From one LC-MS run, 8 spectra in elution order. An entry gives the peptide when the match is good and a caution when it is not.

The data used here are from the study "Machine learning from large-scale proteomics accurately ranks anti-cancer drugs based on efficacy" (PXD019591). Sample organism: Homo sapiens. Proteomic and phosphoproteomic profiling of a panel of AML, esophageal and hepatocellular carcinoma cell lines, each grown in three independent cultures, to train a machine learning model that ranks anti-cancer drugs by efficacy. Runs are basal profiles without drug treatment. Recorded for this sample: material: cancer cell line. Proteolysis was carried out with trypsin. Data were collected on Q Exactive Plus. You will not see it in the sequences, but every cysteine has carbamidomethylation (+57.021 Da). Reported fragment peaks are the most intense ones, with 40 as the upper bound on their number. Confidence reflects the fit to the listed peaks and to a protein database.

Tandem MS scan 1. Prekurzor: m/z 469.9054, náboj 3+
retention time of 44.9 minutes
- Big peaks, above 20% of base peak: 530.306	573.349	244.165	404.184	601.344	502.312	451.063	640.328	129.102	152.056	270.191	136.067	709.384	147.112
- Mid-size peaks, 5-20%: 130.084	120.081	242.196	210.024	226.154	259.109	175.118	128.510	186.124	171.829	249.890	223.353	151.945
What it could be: {"RIPYAPS[Phospho]GEIPK": "high"}
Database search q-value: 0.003
Precursor neutral mass: 1406.694 Da
Annotated peaks:
- b4, 530.306
- a5, 573.349
- y2, 244.165
- y7(2+), 404.184
- b5, 601.344
- a4, 502.312
- y1-H2O, 129.102
- b2, 270.191
- y7-H3PO4, 709.384
- y1, 147.112
- y1-NH3, 130.084
- a2, 242.196
- y2-H2O, 226.154
- b3-H2O(2+), 175.118

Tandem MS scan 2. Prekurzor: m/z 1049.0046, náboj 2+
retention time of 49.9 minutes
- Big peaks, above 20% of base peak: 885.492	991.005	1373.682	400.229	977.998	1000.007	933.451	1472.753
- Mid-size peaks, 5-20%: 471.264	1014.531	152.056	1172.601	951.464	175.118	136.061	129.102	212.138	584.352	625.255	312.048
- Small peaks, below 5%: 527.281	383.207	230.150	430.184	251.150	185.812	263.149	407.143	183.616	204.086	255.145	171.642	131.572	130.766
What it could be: {"KTS[Phospho]LDVSNSAEPGFLAPGAR": "high", "KT[Phospho]SLDVSNSAEPGFLAPGAR": "very low"}
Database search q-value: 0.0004
Precursor neutral mass: 2095.995 Da
Annotated peaks (top candidate):
- y9, 885.492
- y14, 1373.682
- y4, 400.229
- p-H3PO4(2+), 1000.007
- y15, 1472.753
- y5, 471.264
- y10, 1014.531
- y12, 1172.601
- y1, 175.118
- b2-H2O, 212.138
- y6, 584.352
- b5, 625.255
- b5-H3PO4, 527.281
- y4-NH3, 383.207
- b2, 230.150

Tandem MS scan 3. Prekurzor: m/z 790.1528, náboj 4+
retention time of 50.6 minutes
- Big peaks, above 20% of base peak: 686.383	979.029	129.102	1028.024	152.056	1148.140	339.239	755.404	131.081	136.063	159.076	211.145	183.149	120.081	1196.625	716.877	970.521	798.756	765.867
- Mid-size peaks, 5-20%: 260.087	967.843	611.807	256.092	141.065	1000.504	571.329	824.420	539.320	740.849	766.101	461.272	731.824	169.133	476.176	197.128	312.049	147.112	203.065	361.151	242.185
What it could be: {"ASDGSFSLPLKPVISQPIHDSKS[Phospho]PGASNLK": "high"}
Precursor neutral mass: 3156.582 Da
Annotated peaks:
- y7, 686.383
- b19-H2O(2+), 979.029
- y1-H2O, 129.102
- y19(2+), 1028.024
- y22-H3PO4(2+), 1148.140
- internal PLK, 339.239
- y8-H3PO4, 755.404
- a2, 131.081
- b2, 159.076
- internal LP, 211.145
- internal LP-CO, 183.149
- imm(F), 120.081
- y14-H3PO4(2+), 716.877
- y10-H3PO4, 970.521
- y14(2+), 765.867
- internal SDG, 260.087
- y12-H3PO4(2+), 611.807
- b3-H2O, 256.092
- b2-H2O, 141.065
- y28(3+), 1000.504
- y16-H3PO4(2+), 824.420
- y4, 461.272
- internal PV-CO, 169.133
- internal PV, 197.128
- y1, 147.112
- internal SD, 203.065
- y2-H2O, 242.185

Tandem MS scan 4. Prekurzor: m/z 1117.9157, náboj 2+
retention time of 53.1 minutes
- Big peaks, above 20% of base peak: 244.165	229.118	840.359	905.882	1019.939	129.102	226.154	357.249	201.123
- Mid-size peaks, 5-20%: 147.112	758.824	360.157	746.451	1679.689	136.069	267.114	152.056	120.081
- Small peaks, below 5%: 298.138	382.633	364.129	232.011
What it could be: {"VEMYS[Phospho]GS[Phospho]DDDDDFNKLPK": "low", "VEMY[Phospho]SGS[Phospho]DDDDDFNKLPK": "very low", "VEMY[Phospho]S[Phospho]GSDDDDDFNKLPK": "very low"}
Precursor neutral mass: 2233.817 Da
Annotated peaks (top candidate):
- y2, 244.165
- b2, 229.118
- y1-H2O, 129.102
- y2-H2O, 226.154
- y3, 357.249
- a2, 201.123
- y1, 147.112
- b3, 360.157
- y6, 746.451
- imm(F), 120.081

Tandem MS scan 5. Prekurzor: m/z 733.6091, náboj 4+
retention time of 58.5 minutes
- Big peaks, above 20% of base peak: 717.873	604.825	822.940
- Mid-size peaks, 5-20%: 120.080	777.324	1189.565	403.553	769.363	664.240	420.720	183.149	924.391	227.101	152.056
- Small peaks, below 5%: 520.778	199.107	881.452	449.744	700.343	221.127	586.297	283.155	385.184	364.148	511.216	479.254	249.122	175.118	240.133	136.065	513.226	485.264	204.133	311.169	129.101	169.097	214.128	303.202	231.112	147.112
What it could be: {"RGS[Phospho]GPEIFTFDPLPEPAAAPAGRPSASR": "high"}
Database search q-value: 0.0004
Precursor neutral mass: 2930.407 Da
Annotated peaks:
- y15(2+), 717.873
- y13(2+), 604.825
- y17(2+), 822.940
- imm(F), 120.080
- b7, 777.324
- b11-H3PO4, 1189.565
- y13(3+), 403.553
- b6, 664.240
- b8, 924.391
- internal PE, 227.101
- y11(2+), 520.778
- internal PE-CO, 199.107
- y9-NH3, 881.452
- y9(2+), 449.744
- b13-H3PO4(2+), 700.343
- internal FT-CO, 221.127
- internal TFD, 364.148
- internal FTFD, 511.216
- internal FT, 249.122
- y1, 175.118
- internal PAA, 240.133
- b9(2+), 513.226
- y10(2+), 485.264
- internal PAAA, 311.169
- internal PA, 169.097
- b2, 214.128
- internal FT-H2O, 231.112

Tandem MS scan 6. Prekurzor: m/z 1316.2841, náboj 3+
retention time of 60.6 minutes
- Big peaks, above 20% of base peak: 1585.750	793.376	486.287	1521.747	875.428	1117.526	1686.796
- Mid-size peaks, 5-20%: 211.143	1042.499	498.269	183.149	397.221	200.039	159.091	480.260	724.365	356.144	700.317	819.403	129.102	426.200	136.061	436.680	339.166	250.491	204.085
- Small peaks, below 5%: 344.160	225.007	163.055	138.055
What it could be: {"SAGQENLETLKS[Phospho]PETQAPLWTPEEINQGAM[Oxidation]NPLEK": "low", "SAGQENLET[Phospho]LKSPETQAPLWTPEEINQGAM[Oxidation]NPLEK": "very low", "SAGQENLETLKSPET[Phospho]QAPLWTPEEINQGAM[Oxidation]NPLEK": "very low"}
Precursor neutral mass: 3945.830 Da
Annotated peaks (top candidate):
- y14, 1585.750
- y14(2+), 793.376
- y4, 486.287
- y14-CH4SO, 1521.747
- y8, 875.428
- y10, 1117.526
- y15, 1686.796
- internal PL, 211.143
- internal PLWT, 498.269
- internal PL-CO, 183.149
- internal PLW, 397.221
- imm(W), 159.091
- internal PLWTPE, 724.365
- internal PEE, 356.144
- b7, 700.317
- y1-H2O, 129.102
- b4, 344.160

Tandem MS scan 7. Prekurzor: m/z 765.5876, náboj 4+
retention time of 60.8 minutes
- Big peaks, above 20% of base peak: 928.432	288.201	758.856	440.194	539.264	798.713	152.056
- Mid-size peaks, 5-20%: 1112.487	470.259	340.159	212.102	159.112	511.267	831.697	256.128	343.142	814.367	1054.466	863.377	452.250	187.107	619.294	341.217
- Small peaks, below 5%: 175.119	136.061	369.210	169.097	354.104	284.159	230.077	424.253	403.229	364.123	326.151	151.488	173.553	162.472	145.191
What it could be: {"SVS[Phospho]LTPPMNVPNQPLGHGWMS[Phospho]HEDLR": "low", "S[Phospho]VSLTPPMNVPNQPLGHGWMS[Phospho]HEDLR": "very low", "SVSLT[Phospho]PPMNVPNQPLGHGWMS[Phospho]HEDLR": "very low"}
Precursor neutral mass: 3058.321 Da
Annotated peaks (top candidate):
- y16-H3PO4(2+), 928.432
- y2, 288.201
- y13-H3PO4(2+), 758.856
- internal PPMN, 440.194
- internal PPMNV, 539.264
- b5-H3PO4, 470.259
- internal PNQ, 340.159
- internal PN, 212.102
- a2, 159.112
- b3-H3PO4, 256.128
- internal PMN, 343.142
- b2, 187.107
- y1, 175.119
- b4-H3PO4, 369.210
- b2-H2O, 169.097
- b3, 354.104
- y3, 403.229
- internal PPM, 326.151

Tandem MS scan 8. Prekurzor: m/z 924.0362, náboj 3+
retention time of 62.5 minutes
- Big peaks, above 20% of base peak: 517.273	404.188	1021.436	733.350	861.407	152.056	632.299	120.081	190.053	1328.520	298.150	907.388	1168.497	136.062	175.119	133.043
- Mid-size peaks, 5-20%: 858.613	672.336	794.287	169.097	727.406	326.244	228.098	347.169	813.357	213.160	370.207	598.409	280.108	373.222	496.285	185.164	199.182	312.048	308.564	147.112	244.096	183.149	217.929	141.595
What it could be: {"SSAFS[Phospho]PLGGCTPAECFCQTDIGGDR": "low", "SSAFSPLGGCT[Phospho]PAECFCQTDIGGDR": "very low", "S[Phospho]SAFSPLGGCTPAECFCQTDIGGDR": "very low", "SS[Phospho]AFSPLGGCTPAECFCQTDIGGDR": "very low"}
Precursor neutral mass: 2769.087 Da
Annotated peaks (top candidate):
- y5, 517.273
- y4, 404.188
- y9, 1021.436
- y7, 733.350
- y8, 861.407
- y6, 632.299
- imm(F), 120.081
- y10, 1168.497
- y1, 175.119
- imm(C(cam)), 133.043
- b7-H3PO4, 672.336
- internal PA, 169.097
- b3-H2O, 228.098
- y3, 347.169